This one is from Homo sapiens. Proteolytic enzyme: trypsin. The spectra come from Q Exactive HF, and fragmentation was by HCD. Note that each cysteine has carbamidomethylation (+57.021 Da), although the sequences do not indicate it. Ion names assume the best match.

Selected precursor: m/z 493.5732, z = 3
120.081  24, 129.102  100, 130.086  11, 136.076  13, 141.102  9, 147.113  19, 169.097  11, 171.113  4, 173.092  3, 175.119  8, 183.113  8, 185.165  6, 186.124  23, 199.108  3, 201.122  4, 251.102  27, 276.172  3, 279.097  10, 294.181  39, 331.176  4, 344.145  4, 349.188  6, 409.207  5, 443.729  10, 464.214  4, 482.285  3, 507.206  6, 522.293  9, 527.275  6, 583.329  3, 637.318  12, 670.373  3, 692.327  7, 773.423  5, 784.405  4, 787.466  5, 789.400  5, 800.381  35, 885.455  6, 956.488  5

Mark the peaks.
imm. F	120.081
imm. Y	136.076
y1	175.119
a2	251.102
b2	279.097
y4	482.285
y10²⁺	527.275
y5	583.329
y6	670.373
y7	784.405
y8	885.455
y9	956.488

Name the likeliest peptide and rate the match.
{"DYFPATNSTAVHR": "very strong"}

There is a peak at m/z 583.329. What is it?
The ion observed at m/z 583.329 is y5. It represents the last 5 residues (TAVHR), charge 1+.

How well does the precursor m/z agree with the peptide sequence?
Theoretical m/z 493.5723; mass error +1.9 ppm.

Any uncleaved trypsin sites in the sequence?
Missed sites: 0.